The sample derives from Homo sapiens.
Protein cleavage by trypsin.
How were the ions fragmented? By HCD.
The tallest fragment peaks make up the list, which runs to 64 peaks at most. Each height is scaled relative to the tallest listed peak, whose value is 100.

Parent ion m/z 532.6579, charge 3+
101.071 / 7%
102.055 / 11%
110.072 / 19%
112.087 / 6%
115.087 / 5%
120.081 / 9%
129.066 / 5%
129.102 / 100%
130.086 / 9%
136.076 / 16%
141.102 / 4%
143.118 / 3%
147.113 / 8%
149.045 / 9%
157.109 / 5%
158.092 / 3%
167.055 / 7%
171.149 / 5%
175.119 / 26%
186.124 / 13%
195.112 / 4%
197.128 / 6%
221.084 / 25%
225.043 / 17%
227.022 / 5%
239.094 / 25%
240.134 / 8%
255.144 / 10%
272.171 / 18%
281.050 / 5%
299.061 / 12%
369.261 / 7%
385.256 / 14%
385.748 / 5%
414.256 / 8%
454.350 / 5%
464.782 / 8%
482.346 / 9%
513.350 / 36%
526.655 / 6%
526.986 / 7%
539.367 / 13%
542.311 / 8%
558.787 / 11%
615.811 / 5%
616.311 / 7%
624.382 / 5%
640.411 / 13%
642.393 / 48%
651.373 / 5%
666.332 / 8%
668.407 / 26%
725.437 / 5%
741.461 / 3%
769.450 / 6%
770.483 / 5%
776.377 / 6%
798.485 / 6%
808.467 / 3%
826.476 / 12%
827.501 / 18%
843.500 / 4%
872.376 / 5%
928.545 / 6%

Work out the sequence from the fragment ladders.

For precursor m/z 532.6579 and charge 3+: neutral mass 1594.952 Da.

Starting from water plus a proton (19.018), the y series reads from the C-terminus:
y1 175.119: +156.101 = R
y2 272.171: +97.052 = P
y3 385.256: +113.085 = L/I
y4 513.350: +128.094 = K
y5 642.393: +129.043 = E
y6 770.483: +128.090 = K
y7 827.501: +57.018 = G
Final y -> MH+: 768.46 = residues not identified by this step

b series, reading in from the N-terminus, initial value a proton (1.007):
b? 369.261: +368.254 = residues not identified by this step
b? 482.346: +113.085 = L/I
b? 539.367: +57.021 = G
b? 668.407: +129.040 = E
b? 769.450: +101.043 = T
b? 826.476: +57.026 = G

From these steps alone: (368.254 Da)LGETGKEKLPR. L is written for L/I.

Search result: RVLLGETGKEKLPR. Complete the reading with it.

RVL weighs 368.254, for the gap of 368.254.
Total: 1594.952 Da calculated, 1594.952 Da from the precursor.

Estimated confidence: firm, 99%
Peaks accounted for: 175.119 [y(1)], 272.171 [y(2)], 385.256 [y(3)], 513.350 [y(4)], 642.393 [y(5)], 770.483 [y(6)], 385.748 [y(6)^2+], 827.501 [y(7)], 414.256 [y(7)^2+], 464.782 [y(8)^2+], 369.261 [b(3)], 482.346 [b(4)], 539.367 [b(5)], 668.407 [b(6)], 769.450 [b(7)], 826.476 [b(8)], 542.311 [b(10)^2+], 157.109 [y(1)-18], 158.092 [y(1)-17], 255.144 [y(2)-17], 624.382 [y(5)-18], 120.081 [b(2)-17^2+], 808.467 [b(8)-18], 454.350 [a(4)], 640.411 [a(6)], 741.461 [a(7)], 526.655 [parent-18^3+], 526.986 [parent-17^3+], 798.485 [parent^2+], 186.124 [int GK], 102.055 [Imm-E], 112.087 [Imm-R-17]